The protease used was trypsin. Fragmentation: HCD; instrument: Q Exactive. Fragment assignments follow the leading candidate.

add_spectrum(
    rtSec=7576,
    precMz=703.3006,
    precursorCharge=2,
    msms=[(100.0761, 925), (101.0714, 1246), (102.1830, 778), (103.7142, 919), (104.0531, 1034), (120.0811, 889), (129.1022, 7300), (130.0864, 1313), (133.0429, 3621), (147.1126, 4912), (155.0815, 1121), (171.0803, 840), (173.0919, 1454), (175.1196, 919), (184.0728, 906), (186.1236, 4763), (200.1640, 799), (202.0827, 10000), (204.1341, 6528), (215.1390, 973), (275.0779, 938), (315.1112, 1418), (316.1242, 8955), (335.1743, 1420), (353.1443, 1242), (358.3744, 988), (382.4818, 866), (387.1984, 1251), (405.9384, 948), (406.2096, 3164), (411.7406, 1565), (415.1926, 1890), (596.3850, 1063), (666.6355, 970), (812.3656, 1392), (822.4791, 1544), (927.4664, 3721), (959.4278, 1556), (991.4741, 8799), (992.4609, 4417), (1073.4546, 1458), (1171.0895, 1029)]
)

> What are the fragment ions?
147.1126 y1+ +K, 204.1341 y2+ +G, 335.1743 y3+ +M, 406.2096 y4+ +A, 812.3656 y7+ +DQY, 959.4278 y8+ +F, 173.0919 b2+ +AT, 129.1022 y1-H2O+, 130.0864 y1-NH3+, 186.1236 y2-H2O+, 155.0815 b2-H2O+, 315.1112 b3-H2O+, 101.0714 immonium Q, 104.0531 immonium M, 120.0811 immonium F, 133.0429 immonium C(cam)

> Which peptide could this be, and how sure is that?
ATC[Carbamidomethyl]NFDQYAMGK (0.99)